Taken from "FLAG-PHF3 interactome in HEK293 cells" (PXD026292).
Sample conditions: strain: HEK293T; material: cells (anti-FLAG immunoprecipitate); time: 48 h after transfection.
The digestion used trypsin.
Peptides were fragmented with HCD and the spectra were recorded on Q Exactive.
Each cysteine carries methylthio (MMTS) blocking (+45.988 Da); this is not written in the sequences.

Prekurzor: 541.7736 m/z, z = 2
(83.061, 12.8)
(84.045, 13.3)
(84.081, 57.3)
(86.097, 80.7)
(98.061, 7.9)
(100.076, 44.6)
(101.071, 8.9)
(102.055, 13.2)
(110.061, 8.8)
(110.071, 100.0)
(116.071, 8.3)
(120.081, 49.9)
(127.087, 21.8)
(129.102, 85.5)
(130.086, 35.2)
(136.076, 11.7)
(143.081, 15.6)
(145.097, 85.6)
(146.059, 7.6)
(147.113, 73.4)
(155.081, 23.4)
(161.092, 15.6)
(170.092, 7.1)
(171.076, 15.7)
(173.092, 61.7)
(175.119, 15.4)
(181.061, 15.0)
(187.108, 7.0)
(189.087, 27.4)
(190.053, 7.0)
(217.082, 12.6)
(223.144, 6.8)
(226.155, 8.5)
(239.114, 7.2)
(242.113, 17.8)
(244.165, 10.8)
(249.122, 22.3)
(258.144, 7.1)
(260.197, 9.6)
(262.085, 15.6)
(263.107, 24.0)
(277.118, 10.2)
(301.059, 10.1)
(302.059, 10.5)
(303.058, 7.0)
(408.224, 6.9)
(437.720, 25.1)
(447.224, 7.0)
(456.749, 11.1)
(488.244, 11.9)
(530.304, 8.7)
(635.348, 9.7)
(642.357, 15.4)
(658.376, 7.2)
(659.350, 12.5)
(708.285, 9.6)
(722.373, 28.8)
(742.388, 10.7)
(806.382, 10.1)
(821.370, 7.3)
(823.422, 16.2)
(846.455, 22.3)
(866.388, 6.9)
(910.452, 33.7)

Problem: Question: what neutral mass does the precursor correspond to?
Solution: 1081.533 Da, which is the difference m/z − 1.00728 multiplied by 2.

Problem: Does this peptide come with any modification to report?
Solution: Yes, namely oxidation on M7.

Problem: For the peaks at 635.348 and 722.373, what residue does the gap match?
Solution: The two peaks differ by 87.025; this matches serine (S), residue mass 87.032.

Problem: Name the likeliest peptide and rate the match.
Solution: ATSTSDM[+15.9949]LLK (prob. 0.99)

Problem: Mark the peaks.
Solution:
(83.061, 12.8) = ?
(84.045, 13.3) = ?
(84.081, 57.3) = immonium K-NH3
(86.097, 80.7) = immonium L/I
(98.061, 7.9) = ?
(100.076, 44.6) = ?
(101.071, 8.9) = ?
(102.055, 13.2) = ?
(110.061, 8.8) = ?
(110.071, 100.0) = ?
(116.071, 8.3) = ?
(120.081, 49.9) = ?
(127.087, 21.8) = ?
(129.102, 85.5) = y(1)-H2O
(130.086, 35.2) = y(1)-NH3
(136.076, 11.7) = ?
(143.081, 15.6) = ?
(145.097, 85.6) = a(2)
(146.059, 7.6) = ?
(147.113, 73.4) = y(1)
(155.081, 23.4) = b(2)-H2O
(161.092, 15.6) = ?
(170.092, 7.1) = ?
(171.076, 15.7) = ?
(173.092, 61.7) = b(2)
(175.119, 15.4) = ?
(181.061, 15.0) = ?
(187.108, 7.0) = ?
(189.087, 27.4) = ?
(190.053, 7.0) = ?
(217.082, 12.6) = ?
(223.144, 6.8) = ?
(226.155, 8.5) = ?
(239.114, 7.2) = ?
(242.113, 17.8) = b(3)-H2O
(244.165, 10.8) = ?
(249.122, 22.3) = ?
(258.144, 7.1) = ?
(260.197, 9.6) = y(2)
(262.085, 15.6) = ?
(263.107, 24.0) = ?
(277.118, 10.2) = ?
(301.059, 10.1) = ?
(302.059, 10.5) = ?
(303.058, 7.0) = ?
(408.224, 6.9) = ?
(437.720, 25.1) = ?
(447.224, 7.0) = ?
(456.749, 11.1) = ?
(488.244, 11.9) = ?
(530.304, 8.7) = ?
(635.348, 9.7) = y(5)
(642.357, 15.4) = ?
(658.376, 7.2) = y(6)-CH4SO
(659.350, 12.5) = ?
(708.285, 9.6) = ?
(722.373, 28.8) = y(6)
(742.388, 10.7) = ?
(806.382, 10.1) = ?
(821.370, 7.3) = ?
(823.422, 16.2) = y(7)
(846.455, 22.3) = y(8)-CH4SO
(866.388, 6.9) = ?
(910.452, 33.7) = y(8)

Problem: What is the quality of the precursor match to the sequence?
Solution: Theoretical m/z = 541.7735, thus error = +0.1 ppm.

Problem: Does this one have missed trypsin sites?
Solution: No.

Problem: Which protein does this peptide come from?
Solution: Pre-mRNA-splicing factor RBM22 (RBM22, Q9NW64), residues 140 to 149.